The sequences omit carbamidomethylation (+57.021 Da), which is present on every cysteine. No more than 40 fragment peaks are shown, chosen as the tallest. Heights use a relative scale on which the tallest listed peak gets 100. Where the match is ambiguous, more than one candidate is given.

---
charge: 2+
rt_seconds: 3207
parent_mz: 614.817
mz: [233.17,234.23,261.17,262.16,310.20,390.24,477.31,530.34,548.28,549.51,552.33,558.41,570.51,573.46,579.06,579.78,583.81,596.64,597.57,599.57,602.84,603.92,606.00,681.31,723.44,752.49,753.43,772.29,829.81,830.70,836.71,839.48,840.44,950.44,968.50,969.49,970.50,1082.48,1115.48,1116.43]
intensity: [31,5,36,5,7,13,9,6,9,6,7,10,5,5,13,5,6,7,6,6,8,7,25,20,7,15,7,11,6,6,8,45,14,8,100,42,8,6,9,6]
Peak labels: 233.17 is a2, 261.17 is b2, 310.20 is y2, 390.24 is b3, 477.31 is b4, 530.34 is b5-H2O, 548.28 is b5, 552.33 is y4, 558.41 is y9^2+, 606.00 is precursor-H2O^2+, 681.31 is y5, 752.49 is y6, 753.43 is y6 13C, 839.48 is y7, 840.44 is y7 13C, 950.44 is y8-H2O, 968.50 is y8, 969.49 is y8 13C, 1082.48 is b9, 1115.48 is y9, 1116.43 is y9 13C
Sequences that fit: {"IFESAEELYK": "high"}
PTMs: none
Molecular formula: C57H85N11O19
Calculated monoisotopic mass: 1227.6023 Da
Matched intensity: 76%
Cleavages seen: 8 of 9
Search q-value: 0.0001
Observed mass: 1227.619 Da
Residues the ladder does not order: E7-L8

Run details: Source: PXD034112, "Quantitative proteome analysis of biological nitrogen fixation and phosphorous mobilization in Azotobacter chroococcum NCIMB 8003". Experimental condition: organism: Azotobacter chroococcum; strain: NCIMB 8003; material: cells. Proteins were subjected to digestion with trypsin. The instrument in this experiment was Orbitrap Fusion; ions were fragmented by CID. Expect fragment mass errors of up to 0.5 m/z.